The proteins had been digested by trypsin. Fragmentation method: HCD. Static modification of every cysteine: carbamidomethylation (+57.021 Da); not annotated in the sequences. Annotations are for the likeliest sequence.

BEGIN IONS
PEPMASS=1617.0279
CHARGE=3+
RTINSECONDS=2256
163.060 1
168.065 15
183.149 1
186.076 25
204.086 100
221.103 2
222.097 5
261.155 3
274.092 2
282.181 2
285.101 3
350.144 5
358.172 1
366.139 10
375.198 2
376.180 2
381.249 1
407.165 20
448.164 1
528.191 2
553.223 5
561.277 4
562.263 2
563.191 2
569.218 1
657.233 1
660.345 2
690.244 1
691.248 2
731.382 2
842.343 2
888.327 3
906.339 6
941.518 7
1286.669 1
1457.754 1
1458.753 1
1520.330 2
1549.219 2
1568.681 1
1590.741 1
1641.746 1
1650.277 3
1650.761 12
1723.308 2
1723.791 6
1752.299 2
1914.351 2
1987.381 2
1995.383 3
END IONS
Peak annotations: none made
Putative peptide: unassigned
Measured neutral mass: 4848.062 Da